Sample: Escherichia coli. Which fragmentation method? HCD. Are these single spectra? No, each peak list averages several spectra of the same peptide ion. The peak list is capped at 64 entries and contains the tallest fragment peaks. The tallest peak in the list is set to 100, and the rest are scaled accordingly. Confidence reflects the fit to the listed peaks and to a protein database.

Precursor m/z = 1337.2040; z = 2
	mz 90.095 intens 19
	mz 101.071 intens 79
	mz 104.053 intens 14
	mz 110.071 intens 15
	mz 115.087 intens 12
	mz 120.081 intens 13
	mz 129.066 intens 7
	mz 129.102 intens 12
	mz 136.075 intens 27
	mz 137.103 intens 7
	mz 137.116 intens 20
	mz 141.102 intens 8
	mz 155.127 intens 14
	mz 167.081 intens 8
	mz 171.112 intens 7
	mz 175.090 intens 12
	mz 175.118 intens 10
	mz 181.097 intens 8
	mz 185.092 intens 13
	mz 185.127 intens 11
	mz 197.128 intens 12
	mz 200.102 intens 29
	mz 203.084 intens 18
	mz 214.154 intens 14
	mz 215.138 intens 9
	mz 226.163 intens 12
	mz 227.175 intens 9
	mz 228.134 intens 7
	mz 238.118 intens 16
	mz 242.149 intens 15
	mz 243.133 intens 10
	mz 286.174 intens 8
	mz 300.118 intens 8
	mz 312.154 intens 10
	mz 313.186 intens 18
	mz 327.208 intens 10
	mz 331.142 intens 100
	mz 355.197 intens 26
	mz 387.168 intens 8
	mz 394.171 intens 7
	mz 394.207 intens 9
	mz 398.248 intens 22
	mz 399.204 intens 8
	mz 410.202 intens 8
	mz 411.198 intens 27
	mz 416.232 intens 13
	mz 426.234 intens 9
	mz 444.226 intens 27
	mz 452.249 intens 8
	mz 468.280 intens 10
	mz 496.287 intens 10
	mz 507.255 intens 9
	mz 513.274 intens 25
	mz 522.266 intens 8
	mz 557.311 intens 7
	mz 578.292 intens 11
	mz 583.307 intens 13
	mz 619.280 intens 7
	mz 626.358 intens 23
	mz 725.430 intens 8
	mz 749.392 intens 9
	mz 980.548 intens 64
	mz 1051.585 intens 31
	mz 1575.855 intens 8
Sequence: MAQILDTTPQPAQNIAPSAVIDATAK[+8.0142] (99%)
Modified residues: a heavy SILAC label on K26
Molecular formula: C109[13C]6H193N29[15N]2O39S
Explained intensity: 59%
From protein: UDP-3-O-(3-hydroxymyristoyl)glucosamine N-acyltransferase (lpxD, P21645)
Taxon: Escherichia coli
Order not fixed by the main ion series: M1-A2, D6-I15, P17-A19
Peak annotations:
	mz 90.095 intens 19 <?>
	mz 101.071 intens 79 <imm. Q>
	mz 104.053 intens 14 <imm. M>
	mz 110.071 intens 15 <?>
	mz 115.087 intens 12 <?>
	mz 120.081 intens 13 <?>
	mz 129.066 intens 7 <?>
	mz 129.102 intens 12 <?>
	mz 136.075 intens 27 <?>
	mz 137.103 intens 7 <?>
	mz 137.116 intens 20 <y1-H2O>
	mz 141.102 intens 8 <?>
	mz 155.127 intens 14 <y1>
	mz 167.081 intens 8 <?>
	mz 171.112 intens 7 <?>
	mz 175.090 intens 12 <a2>
	mz 175.118 intens 10 <?>
	mz 181.097 intens 8 <?>
	mz 185.092 intens 13 <?>
	mz 185.127 intens 11 <?>
	mz 197.128 intens 12 <?>
	mz 200.102 intens 29 <?>
	mz 203.084 intens 18 <b2>
	mz 214.154 intens 14 <?>
	mz 215.138 intens 9 <?>
	mz 226.163 intens 12 <y2>
	mz 227.175 intens 9 <?>
	mz 228.134 intens 7 <?>
	mz 238.118 intens 16 <?>
	mz 242.149 intens 15 <?>
	mz 243.133 intens 10 <?>
	mz 286.174 intens 8 <?>
	mz 300.118 intens 8 <?>
	mz 312.154 intens 10 <?>
	mz 313.186 intens 18 <internal AQI>
	mz 327.208 intens 10 <y3>
	mz 331.142 intens 100 <b3>
	mz 355.197 intens 26 <internal PSAV>
	mz 387.168 intens 8 <?>
	mz 394.171 intens 7 <?>
	mz 394.207 intens 9 <internal PQPA>
	mz 398.248 intens 22 <y4>
	mz 399.204 intens 8 <?>
	mz 410.202 intens 8 <?>
	mz 411.198 intens 27 <internal PAQN>
	mz 416.232 intens 13 <a4>
	mz 426.234 intens 9 <?>
	mz 444.226 intens 27 <b4>
	mz 452.249 intens 8 <?>
	mz 468.280 intens 10 <internal PSAVI>
	mz 496.287 intens 10 <?>
	mz 507.255 intens 9 <?>
	mz 513.274 intens 25 <y5>
	mz 522.266 intens 8 <internal PQPAQ>
	mz 557.311 intens 7 <b5>
	mz 578.292 intens 11 <?>
	mz 583.307 intens 13 <internal PSAVID>
	mz 619.280 intens 7 <?>
	mz 626.358 intens 23 <y6>
	mz 725.430 intens 8 <y7>
	mz 749.392 intens 9 <?>
	mz 980.548 intens 64 <y10>
	mz 1051.585 intens 31 <y11>
	mz 1575.855 intens 8 <?>